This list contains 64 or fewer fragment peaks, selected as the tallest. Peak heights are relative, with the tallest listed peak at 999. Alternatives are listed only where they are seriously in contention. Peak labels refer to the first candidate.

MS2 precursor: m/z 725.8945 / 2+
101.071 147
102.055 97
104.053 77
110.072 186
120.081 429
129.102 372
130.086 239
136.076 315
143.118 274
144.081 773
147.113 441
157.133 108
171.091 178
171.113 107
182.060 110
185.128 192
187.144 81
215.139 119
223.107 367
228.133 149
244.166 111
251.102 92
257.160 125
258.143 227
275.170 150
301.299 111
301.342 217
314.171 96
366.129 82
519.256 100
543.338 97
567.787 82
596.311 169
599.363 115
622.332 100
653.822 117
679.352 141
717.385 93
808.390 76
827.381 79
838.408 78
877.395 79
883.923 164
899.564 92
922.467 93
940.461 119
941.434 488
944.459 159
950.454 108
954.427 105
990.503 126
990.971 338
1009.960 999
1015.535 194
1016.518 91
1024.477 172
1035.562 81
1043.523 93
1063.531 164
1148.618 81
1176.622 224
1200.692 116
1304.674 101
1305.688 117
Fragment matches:
147.113,y1 +K
275.170,y2 +Q
899.564,y7
543.338,y9^2 +SV
1200.692,y10 +D
251.102,b2 +SY
366.129,b3 +D
950.454,b8
1063.531,b9 +L
1176.622,b10 +L
1304.674,b11 +Q
129.102,y1-18
130.086,y1-17
257.160,y2-18
258.143,y2-17
223.107,a2
717.385,p-17^2
101.071,immonium Q
102.055,immonium E
136.076,immonium Y
1305.688,b11 isotope
Putative peptide: SYDSVIRELLQK, fairly confident
Modifications: none; Theoretical neutral mass: 1449.7827 Da; Precursor mass error: -5.7 ppm; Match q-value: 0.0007; From protein: Metabotropic glutamate receptor 3 (Grm3, Q9QYS2); Residues: 255-266; Organism: Mus musculus; Order not shown by the fragments: S1-Y2, S4-V5, I6-E8

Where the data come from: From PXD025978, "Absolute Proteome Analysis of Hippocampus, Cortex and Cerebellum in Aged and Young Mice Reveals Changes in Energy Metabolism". This sample is of Mus musculus origin. Conditions of this sample: strain: C57BL/10J; extract: SDS lysate, MED FASP LysC and trypsin digest. Digestion was done with trypsin. Which instrument and fragmentation? Q Exactive HF and HCD.